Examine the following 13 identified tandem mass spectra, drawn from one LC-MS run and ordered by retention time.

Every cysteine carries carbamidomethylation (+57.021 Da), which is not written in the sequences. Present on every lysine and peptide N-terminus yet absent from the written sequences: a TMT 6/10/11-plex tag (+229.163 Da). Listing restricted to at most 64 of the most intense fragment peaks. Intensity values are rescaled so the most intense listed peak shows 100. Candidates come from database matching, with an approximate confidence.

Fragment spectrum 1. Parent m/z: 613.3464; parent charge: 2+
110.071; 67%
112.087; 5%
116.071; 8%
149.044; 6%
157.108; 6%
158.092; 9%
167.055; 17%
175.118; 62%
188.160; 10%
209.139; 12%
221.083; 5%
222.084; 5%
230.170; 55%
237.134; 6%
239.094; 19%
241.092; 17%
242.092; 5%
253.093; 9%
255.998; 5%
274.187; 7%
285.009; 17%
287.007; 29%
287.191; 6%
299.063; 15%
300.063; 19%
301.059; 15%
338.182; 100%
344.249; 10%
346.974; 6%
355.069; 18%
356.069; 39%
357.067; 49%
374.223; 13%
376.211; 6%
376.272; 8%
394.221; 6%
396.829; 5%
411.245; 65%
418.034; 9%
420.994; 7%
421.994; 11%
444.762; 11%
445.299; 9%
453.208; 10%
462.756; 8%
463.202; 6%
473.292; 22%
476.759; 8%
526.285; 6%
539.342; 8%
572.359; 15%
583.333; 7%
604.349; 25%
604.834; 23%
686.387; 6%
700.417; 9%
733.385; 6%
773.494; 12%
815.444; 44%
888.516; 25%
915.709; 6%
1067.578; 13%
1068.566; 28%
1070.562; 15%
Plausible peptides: {"GSVVQDHVR": 0.99}
Error: +0.4 ppm
Share of listed intensity explained: 39%
Protein: Complement C3 (LOC528040, E1B805)
Labelled peaks: 110.071 = immonium H; 411.245 = y(3); 175.118 = y(1); 230.170 = tag ion; 815.444 = b(6); 604.834 = prec-NH3 2+; 473.292 = b(3); 572.359 = b(4); 374.223 = b(2); 700.417 = b(5); 445.299 = a(3); 158.092 = y(1)-NH3; 476.759 = b(7) 2+; 274.187 = y(2); 394.221 = y(3)-NH3; 526.285 = b(8) 2+; 287.191 = b(1); 157.108 = y(1)-H2O; 112.087 = immonium R-NH3

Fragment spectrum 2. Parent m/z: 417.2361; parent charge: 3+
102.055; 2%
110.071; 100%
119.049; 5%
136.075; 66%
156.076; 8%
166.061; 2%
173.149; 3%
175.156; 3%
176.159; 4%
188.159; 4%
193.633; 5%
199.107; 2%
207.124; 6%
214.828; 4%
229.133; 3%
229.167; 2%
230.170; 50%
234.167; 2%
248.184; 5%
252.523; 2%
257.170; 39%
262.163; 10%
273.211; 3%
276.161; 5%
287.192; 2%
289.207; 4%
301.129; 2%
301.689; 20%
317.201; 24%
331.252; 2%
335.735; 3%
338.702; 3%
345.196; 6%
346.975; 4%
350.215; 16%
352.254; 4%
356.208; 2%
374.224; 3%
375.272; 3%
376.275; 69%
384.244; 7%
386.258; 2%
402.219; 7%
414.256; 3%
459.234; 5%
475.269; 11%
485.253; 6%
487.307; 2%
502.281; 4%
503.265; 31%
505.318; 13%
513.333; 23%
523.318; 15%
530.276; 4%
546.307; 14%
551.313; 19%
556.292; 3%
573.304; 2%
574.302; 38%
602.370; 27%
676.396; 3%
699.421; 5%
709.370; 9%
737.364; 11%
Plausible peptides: {"DGTAYHK": 0.99}
Error: -0.3 ppm
Share of listed intensity explained: 68%
Protein: Complement factor B (CFB, P81187)
Labelled peaks: 110.071 = immonium H; 376.275 = y(1); 136.075 = immonium Y; 230.170 = tag ion; 257.170 = y(2) 2+; 574.302 = b(4); 503.265 = b(3); 317.201 = a(1); 513.333 = y(2); 546.307 = a(4); 475.269 = a(3); 737.364 = b(5); 709.370 = a(5); 402.219 = b(2); 485.253 = b(3)-H2O; 345.196 = b(1); 676.396 = y(3); 338.702 = y(3) 2+; 374.224 = y(4) 2+; 556.292 = b(4)-H2O; 301.129 = int. YH

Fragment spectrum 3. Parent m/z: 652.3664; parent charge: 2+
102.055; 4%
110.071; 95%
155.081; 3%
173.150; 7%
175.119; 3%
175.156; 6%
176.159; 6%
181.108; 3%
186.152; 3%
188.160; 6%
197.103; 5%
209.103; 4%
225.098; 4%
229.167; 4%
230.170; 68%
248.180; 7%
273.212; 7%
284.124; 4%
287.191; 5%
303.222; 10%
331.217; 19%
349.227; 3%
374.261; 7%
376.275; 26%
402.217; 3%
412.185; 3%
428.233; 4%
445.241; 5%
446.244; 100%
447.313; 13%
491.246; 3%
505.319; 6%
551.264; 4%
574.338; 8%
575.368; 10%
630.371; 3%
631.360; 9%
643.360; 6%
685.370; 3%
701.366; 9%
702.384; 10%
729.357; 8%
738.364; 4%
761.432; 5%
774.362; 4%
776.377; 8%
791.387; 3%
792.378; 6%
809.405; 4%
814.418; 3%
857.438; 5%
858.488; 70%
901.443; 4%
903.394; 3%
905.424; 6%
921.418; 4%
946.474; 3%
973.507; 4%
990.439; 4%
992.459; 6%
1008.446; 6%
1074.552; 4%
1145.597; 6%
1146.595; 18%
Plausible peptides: {"TDPGEQAK": 0.99}
Error: -0.2 ppm
Share of listed intensity explained: 52%
Protein: Complement C3 (C3, Q2UVX4)
Labelled peaks: 446.244 = b(2); 858.488 = y(6); 230.170 = tag ion; 376.275 = y(1); 331.217 = b(1); 447.313 = y(2); 575.368 = y(3); 303.222 = a(1); 701.366 = a(5); 729.357 = b(5); 643.360 = prec-H2O 2+; 761.432 = y(5); 284.124 = int. PGE; 102.055 = immonium E; 973.507 = y(7); 428.233 = b(2)-H2O

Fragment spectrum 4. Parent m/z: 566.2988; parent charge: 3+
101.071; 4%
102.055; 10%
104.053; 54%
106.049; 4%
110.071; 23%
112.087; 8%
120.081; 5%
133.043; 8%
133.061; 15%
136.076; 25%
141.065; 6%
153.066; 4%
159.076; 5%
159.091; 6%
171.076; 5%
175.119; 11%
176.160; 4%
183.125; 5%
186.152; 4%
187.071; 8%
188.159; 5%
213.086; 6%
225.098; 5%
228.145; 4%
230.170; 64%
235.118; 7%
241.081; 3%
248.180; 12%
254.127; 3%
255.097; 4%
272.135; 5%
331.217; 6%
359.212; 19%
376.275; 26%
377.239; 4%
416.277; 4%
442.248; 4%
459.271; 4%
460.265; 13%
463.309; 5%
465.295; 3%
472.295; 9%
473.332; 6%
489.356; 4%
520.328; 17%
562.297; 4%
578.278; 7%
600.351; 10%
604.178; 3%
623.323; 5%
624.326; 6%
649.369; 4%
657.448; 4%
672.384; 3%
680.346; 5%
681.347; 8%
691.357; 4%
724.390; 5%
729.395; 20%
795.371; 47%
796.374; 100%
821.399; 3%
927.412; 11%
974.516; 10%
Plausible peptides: {"ELQEMSTEGSK": 0.99}
Error: -0.5 ppm
Share of listed intensity explained: 35%
Protein: Clusterin (CLU, P17697)
Labelled peaks: 230.170 = tag ion; 104.053 = immonium M; 376.275 = y(1); 729.395 = b(4); 359.212 = b(1); 520.328 = y(3); 600.351 = b(3); 102.055 = immonium E; 472.295 = b(2); 331.217 = a(1); 463.309 = y(2); 649.369 = y(4); 101.071 = immonium Q

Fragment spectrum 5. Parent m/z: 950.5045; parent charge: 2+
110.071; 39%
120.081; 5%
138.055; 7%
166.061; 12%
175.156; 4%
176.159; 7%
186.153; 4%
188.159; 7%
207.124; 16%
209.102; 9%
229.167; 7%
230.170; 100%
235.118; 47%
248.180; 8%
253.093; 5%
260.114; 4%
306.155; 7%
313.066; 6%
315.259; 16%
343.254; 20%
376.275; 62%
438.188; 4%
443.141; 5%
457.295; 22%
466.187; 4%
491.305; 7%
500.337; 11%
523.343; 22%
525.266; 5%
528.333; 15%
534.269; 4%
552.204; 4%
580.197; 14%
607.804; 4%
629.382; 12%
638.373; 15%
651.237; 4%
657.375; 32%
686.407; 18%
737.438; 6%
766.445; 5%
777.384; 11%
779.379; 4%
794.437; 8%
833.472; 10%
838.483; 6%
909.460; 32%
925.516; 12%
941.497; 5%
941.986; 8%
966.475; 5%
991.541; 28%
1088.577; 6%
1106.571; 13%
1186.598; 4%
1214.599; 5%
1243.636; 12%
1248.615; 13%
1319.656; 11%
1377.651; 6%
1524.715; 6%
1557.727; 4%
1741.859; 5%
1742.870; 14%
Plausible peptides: {"LNAEHDGTFYFK": 0.99}
Error: +0.6 ppm
Share of listed intensity explained: 65%
Protein: Kininogen-2 (KNG2, P01045)
Labelled peaks: 230.170 = tag ion; 376.275 = y(1); 110.071 = immonium H; 657.375 = b(4); 909.460 = b(6); 991.541 = y(6); 523.343 = y(2); 457.295 = b(2); 343.254 = b(1); 686.407 = y(3); 315.259 = a(1); 528.333 = b(3); 1106.571 = y(7); 1243.636 = y(8); 629.382 = a(4); 500.337 = a(3); 833.472 = y(4); 941.986 = prec-NH3 2+; 794.437 = b(5); 1377.651 = b(10); 1524.715 = b(11); 1214.599 = b(9); 941.497 = prec-H2O 2+; 966.475 = b(7); 253.093 = int. HD; 120.081 = immonium F; 525.266 = b(8)-H2O 2+; 766.445 = a(5); 1186.598 = a(9); 779.379 = y(11) 2+; 607.804 = b(9) 2+; 534.269 = b(8) 2+

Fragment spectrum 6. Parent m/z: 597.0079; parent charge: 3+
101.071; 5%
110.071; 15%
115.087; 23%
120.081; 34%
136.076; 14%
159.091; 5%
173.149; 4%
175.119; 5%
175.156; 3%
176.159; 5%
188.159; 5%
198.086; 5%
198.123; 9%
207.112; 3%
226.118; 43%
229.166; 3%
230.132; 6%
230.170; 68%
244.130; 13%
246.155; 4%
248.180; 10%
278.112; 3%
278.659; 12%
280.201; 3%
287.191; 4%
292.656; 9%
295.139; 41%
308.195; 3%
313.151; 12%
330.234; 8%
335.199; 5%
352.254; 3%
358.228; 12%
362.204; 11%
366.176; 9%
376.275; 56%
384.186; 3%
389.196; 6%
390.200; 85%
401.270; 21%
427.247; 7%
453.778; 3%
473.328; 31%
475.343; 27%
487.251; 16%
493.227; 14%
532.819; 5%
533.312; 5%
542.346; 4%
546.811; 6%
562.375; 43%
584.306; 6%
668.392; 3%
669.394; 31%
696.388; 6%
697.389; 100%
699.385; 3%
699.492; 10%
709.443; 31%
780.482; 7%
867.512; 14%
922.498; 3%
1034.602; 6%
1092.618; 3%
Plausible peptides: {"CPPLPQSAFSVK": 0.99}
Error: +0.5 ppm
Share of listed intensity explained: 67%
Labelled peaks: 697.389 = b(4); 390.200 = b(1); 230.170 = tag ion; 376.275 = y(1); 226.118 = int. PQ; 562.375 = y(3); 295.139 = int. PQS-H2O; 120.081 = immonium F; 669.394 = a(4); 709.443 = y(4); 475.343 = y(2); 487.251 = b(2); 867.512 = y(6); 313.151 = int. PQS; 362.204 = a(1); 198.123 = int. PQ-CO; 780.482 = y(5); 546.811 = y(8) 2+; 584.306 = b(3); 101.071 = immonium Q; 308.195 = int. PPL; 384.186 = int. PQSA; 1092.618 = y(8); 922.498 = b(6)

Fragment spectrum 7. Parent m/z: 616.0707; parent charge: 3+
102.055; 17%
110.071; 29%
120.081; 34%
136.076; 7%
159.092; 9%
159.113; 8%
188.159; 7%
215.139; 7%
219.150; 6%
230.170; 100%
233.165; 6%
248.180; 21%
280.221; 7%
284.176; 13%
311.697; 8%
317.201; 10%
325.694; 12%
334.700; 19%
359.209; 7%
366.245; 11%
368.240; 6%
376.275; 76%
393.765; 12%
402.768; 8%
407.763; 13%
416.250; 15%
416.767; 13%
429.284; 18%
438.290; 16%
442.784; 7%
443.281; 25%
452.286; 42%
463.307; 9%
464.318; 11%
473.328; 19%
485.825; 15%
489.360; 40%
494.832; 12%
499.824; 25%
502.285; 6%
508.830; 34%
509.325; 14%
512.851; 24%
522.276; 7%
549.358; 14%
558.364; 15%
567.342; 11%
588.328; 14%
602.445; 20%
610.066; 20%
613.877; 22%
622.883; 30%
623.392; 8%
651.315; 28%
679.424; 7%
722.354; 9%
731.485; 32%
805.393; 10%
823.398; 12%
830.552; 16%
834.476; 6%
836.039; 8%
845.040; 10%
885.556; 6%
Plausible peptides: {"LRKCVELLK": 0.99}
Error: +3.3 ppm
Share of listed intensity explained: 43%
Protein: MGC143209 protein (OTULINL, A6QLS5)
Labelled peaks: 230.170 = tag ion; 376.275 = y(1); 489.360 = y(2); 508.830 = b(4) 2+; 731.485 = y(4); 622.883 = b(6) 2+; 499.824 = b(4)-H2O 2+; 613.877 = b(6)-H2O 2+; 610.066 = prec-H2O 3+; 602.445 = y(3); 102.055 = immonium E; 830.552 = y(5); 558.364 = b(5) 2+; 549.358 = b(5)-H2O 2+; 366.245 = y(4) 2+; 679.424 = b(7) 2+

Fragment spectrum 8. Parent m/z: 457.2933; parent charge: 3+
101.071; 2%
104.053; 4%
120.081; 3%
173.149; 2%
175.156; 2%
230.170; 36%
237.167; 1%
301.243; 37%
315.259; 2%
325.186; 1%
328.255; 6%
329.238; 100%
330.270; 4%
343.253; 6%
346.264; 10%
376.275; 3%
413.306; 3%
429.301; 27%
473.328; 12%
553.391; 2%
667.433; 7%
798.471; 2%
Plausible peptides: {"IPLNMVPK": 0.90}
Error: +0.9 ppm
Share of listed intensity explained: 28%
Protein: Complement component 5 (C5, A0A0F6QMJ3)
Labelled peaks: 230.170 = tag ion; 473.328 = y(2); 667.433 = b(4); 343.253 = b(1); 104.053 = immonium M; 376.275 = y(1); 798.471 = b(5); 553.391 = b(3); 315.259 = a(1); 237.167 = y(2) 2+

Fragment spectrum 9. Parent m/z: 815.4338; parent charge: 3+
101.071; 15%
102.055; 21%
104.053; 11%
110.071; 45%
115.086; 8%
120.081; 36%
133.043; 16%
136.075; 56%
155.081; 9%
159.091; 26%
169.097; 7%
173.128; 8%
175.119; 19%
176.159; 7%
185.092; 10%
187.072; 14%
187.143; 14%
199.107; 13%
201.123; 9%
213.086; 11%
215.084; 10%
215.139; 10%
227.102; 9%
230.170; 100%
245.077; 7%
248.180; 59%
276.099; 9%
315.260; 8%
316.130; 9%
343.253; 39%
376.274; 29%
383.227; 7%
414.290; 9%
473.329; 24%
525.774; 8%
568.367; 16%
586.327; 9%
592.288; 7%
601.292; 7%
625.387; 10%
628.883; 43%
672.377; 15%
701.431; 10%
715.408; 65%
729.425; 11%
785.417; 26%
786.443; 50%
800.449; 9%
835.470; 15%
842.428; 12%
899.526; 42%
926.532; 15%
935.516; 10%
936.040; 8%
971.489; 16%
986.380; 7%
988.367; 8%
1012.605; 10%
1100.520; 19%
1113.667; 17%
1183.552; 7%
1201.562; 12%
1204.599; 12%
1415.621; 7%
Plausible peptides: {"LPQGCGEQTMTLLAPTLAASR": 0.99}
Error: +1.2 ppm
Share of listed intensity explained: 43%
Protein: Complement component 4A (C4A, A0AAA9S3H4)
Labelled peaks: 230.170 = tag ion; 715.408 = y(7); 786.443 = y(8); 899.526 = y(9); 343.253 = b(1); 785.417 = b(5); 102.055 = immonium E; 175.119 = y(1); 1113.667 = y(11); 971.489 = b(7); 133.043 = immonium C(cam); 568.367 = b(3); 101.071 = immonium Q; 842.428 = b(6); 104.053 = immonium M; 625.387 = b(4); 1012.605 = y(10); 315.260 = a(1); 1183.552 = b(9)-NH3; 383.227 = int. LAPT

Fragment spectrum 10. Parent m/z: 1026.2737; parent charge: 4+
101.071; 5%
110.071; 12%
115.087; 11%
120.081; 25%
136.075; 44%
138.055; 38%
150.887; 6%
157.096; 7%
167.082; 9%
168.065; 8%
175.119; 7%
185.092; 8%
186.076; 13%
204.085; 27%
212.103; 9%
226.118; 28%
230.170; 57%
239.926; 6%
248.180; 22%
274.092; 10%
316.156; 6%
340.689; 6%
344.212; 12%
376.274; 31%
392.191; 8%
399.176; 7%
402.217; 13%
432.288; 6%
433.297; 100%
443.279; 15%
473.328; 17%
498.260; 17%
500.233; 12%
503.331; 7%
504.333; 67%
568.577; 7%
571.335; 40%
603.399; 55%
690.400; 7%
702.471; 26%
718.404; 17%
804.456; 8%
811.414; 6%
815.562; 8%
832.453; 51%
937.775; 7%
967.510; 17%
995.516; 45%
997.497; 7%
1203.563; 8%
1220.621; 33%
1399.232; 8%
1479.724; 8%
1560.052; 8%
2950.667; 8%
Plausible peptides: {"NVQFNYPQPSVTDVTQNSFHNYFGGSEIVVAGK": 0.90}
Error: +0.5 ppm
Share of listed intensity explained: 69%
Protein: Inter-alpha-trypsin inhibitor heavy chain 2 (ITIH2, A0AAA9RW75)
Labelled peaks: 433.297 = y(2); 504.333 = y(3); 230.170 = tag ion; 603.399 = y(4); 832.453 = b(5); 995.516 = b(6); 136.075 = immonium Y; 571.335 = b(3); 1220.621 = b(8); 376.274 = y(1); 226.118 = int. PQ; 702.471 = y(5); 120.081 = immonium F; 718.404 = b(4); 443.279 = b(2); 500.233 = int. PSVTD; 344.212 = b(1); 110.071 = immonium H; 167.082 = int. PS-H2O; 185.092 = int. PS; 815.562 = y(6); 804.456 = a(5); 399.176 = int. FHN; 157.096 = int. PS-CO; 101.071 = immonium Q

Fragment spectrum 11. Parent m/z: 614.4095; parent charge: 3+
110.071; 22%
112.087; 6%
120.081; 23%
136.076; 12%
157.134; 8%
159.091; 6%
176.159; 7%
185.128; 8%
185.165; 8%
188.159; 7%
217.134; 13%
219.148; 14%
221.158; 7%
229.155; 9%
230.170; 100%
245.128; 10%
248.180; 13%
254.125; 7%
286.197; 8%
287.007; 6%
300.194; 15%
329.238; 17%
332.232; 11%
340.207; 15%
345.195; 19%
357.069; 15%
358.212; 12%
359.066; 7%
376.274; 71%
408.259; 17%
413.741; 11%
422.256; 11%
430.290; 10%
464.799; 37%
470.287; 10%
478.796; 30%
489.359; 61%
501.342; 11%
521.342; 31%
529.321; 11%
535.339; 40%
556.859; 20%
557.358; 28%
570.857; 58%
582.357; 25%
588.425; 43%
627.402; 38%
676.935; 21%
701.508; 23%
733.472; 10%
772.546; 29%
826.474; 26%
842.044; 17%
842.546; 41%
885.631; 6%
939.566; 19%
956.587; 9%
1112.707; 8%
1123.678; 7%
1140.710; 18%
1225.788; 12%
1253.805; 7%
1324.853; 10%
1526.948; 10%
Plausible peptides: {"VNRPFLIAIVLK": 0.99}
Error: -0.1 ppm
Share of listed intensity explained: 66%
Labelled peaks: 230.170 = tag ion; 376.274 = y(1); 489.359 = y(2); 570.857 = b(8) 2+; 588.425 = y(3); 535.339 = b(7) 2+; 627.402 = b(9) 2+; 478.796 = b(6) 2+; 772.546 = y(5); 826.474 = b(5)-NH3; 582.357 = b(3)-NH3; 701.508 = y(4); 120.081 = immonium F; 676.935 = b(10) 2+; 939.566 = b(6)-NH3; 1140.710 = b(8); 329.238 = b(1); 340.207 = b(4)-NH3 2+; 300.194 = b(3) 2+; 217.134 = int. PF-CO; 1225.788 = a(9); 358.212 = int. PFL; 422.256 = b(5) 2+; 413.741 = b(5)-NH3 2+; 245.128 = int. PF; 733.472 = b(11) 2+; 470.287 = b(6)-NH3 2+; 956.587 = b(6); 185.128 = int. IA; 157.134 = int. IA-CO; 1112.707 = a(8); 1253.805 = b(9); 1123.678 = b(8)-NH3; 885.631 = y(6); 112.087 = immonium R-NH3

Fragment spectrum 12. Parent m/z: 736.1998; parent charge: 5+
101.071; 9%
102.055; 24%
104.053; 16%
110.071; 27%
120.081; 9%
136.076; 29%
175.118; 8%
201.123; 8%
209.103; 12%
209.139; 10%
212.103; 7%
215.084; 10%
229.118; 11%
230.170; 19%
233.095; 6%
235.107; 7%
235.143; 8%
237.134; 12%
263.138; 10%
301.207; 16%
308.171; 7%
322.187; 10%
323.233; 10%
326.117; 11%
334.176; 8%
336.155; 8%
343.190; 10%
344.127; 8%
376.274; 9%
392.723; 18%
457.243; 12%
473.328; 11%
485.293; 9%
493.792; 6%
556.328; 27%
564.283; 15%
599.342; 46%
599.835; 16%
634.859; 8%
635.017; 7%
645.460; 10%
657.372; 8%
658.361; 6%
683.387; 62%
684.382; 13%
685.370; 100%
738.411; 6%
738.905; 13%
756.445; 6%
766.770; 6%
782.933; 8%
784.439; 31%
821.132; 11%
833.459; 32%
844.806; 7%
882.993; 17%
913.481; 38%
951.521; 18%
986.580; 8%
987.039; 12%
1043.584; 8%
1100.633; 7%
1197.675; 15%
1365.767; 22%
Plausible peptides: {"APSAEVEMTAYVILAHVTAQPAPNPEDLKR": 0.99}
Error: -2.0 ppm
Share of listed intensity explained: 86%
Protein: Alpha-2-macroglobulin (A2M, Q7SIH1)
Labelled peaks: 685.370 = b(5); 683.387 = y(10) 2+; 599.342 = y(8) 2+; 913.481 = b(7); 833.459 = y(13) 2+; 784.439 = b(6); 136.076 = immonium Y; 110.071 = immonium H; 556.328 = b(4); 102.055 = immonium E; 1365.767 = y(10); 230.170 = tag ion; 951.521 = y(15) 2+; 882.993 = y(14) 2+; 301.207 = b(1); 104.053 = immonium M; 1197.675 = y(8); 738.905 = y(11)-NH3 2+; 987.039 = y(16) 2+; 237.134 = int. HV; 209.103 = int. AH; 229.118 = int. EV; 821.132 = y(20) 3+; 645.460 = y(3); 263.138 = int. YV; 215.084 = int. MT-H2O; 323.233 = y(3) 2+; 209.139 = int. HV-CO; 322.187 = int. LAH; 485.293 = b(3); 101.071 = immonium Q; 634.859 = y(9) 2+; 986.580 = y(6); 336.155 = int. TAY; 235.143 = int. YV-CO; 1043.584 = y(17) 2+; 782.933 = y(12) 2+; 334.176 = int. AYV; 201.123 = int. VT; 657.372 = a(5); 175.118 = y(1); 212.103 = int. PN; 235.107 = int. AY; 844.806 = y(21) 3+; 1100.633 = y(7); 308.171 = int. AHV; 766.770 = y(19) 3+; 756.445 = a(6); 493.792 = y(6) 2+; 738.411 = y(11)-H2O 2+; 658.361 = y(16) 3+; 233.095 = int. MT

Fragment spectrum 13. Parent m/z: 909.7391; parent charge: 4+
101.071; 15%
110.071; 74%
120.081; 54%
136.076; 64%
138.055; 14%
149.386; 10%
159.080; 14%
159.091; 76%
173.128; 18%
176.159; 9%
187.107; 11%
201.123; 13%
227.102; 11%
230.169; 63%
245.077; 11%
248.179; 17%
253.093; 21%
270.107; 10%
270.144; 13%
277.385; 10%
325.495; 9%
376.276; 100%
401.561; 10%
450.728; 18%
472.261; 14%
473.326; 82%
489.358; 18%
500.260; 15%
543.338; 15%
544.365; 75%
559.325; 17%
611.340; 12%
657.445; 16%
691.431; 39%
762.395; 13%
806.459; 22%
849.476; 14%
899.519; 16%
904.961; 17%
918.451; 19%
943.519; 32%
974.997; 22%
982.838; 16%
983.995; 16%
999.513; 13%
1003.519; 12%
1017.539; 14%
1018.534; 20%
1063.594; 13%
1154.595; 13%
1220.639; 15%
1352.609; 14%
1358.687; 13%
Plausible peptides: {"LESEETVVLEAHGGQGTIQVSVTVHDFPAK": 0.90}
Error: +0.7 ppm
Share of listed intensity explained: 52%
Protein: Complement C3 (C3, Q2UVX4)
Labelled peaks: 376.276 = y(1); 544.365 = y(3); 110.071 = immonium H; 230.169 = tag ion; 120.081 = immonium F; 691.431 = y(4); 943.519 = y(6); 806.459 = y(5); 974.997 = b(17)-H2O 2+; 253.093 = int. HD; 918.451 = b(6); 173.128 = int. TV-CO; 904.961 = b(15) 2+; 559.325 = b(3); 983.995 = b(17) 2+; 101.071 = immonium Q; 472.261 = y(6) 2+; 1017.539 = b(7); 999.513 = b(7)-H2O; 201.123 = int. TV; 187.107 = int. VS

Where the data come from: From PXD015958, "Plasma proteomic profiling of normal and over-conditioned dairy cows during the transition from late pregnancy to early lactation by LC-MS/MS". Species of origin: Bos taurus. Experimental condition: strain: Holstein; material: blood plasma. Protease for the digest: trypsin. These spectra were measured on Q Exactive Plus.